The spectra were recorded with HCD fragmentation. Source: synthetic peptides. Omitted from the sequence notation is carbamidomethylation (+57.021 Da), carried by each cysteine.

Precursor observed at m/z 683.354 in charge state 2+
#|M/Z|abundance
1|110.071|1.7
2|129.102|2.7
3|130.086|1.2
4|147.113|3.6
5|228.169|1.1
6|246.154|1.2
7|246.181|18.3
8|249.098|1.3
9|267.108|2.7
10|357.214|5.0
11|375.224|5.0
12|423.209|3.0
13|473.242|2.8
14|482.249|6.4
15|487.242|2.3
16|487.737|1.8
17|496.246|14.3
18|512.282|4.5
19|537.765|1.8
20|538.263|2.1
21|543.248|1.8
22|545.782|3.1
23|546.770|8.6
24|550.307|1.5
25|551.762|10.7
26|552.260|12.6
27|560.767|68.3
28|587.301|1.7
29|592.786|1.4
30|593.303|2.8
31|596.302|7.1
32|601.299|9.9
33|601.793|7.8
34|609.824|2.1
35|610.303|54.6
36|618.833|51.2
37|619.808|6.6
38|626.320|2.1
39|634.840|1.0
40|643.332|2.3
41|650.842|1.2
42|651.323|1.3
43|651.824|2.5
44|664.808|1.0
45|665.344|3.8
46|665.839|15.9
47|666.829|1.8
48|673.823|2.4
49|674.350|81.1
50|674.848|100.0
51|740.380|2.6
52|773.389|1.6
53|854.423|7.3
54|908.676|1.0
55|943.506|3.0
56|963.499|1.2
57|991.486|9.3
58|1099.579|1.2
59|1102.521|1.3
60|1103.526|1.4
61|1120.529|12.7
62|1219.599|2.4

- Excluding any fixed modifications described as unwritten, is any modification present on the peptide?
  None to report.

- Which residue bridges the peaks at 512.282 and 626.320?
  Taking the difference yields 114.038, in agreement with asparagine (N), residue mass 114.043.

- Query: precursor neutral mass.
  1364.693 Da, obtained as 2 × (m/z − 1.00728).

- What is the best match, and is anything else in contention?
  EHRGLFNHEVK
How sure: 99%
Could also be: none found

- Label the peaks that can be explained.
  110.071 [H immonium], 129.102 [y1-H2O], 130.086 [y1-NH3], 147.113 [y1], 228.169 [y2-H2O], 246.181 [y2], 249.098 [b2-H2O], 267.108 [b2], 357.214 [y3-H2O], 375.224 [y3], 423.209 [b3], 487.242 [b8-H2O^2+], 487.737 [b8-NH3^2+], 496.246 [b8^2+], 512.282 [y4], 550.307 [y9^2+], 551.762 [b9-H2O^2+], 552.260 [b9-NH3^2+], 560.767 [b9^2+], 601.299 [b10-H2O^2+], 601.793 [b10-NH3^2+], 609.824 [y10-H2O^2+], 610.303 [b10^2+], 618.833 [y10^2+], 626.320 [y5], 674.350 [precursor-H2O^2+], 674.848 [precursor-NH3^2+], 740.380 [b6], 773.389 [y6], 854.423 [b7], 943.506 [y8], 991.486 [b8], 1102.521 [b9-H2O], 1103.526 [b9-H2O isotope], 1120.529 [b9], 1219.599 [b10]

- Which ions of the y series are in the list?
  y1, y2, y3, y4, y5, y6, y8, y9 and y10.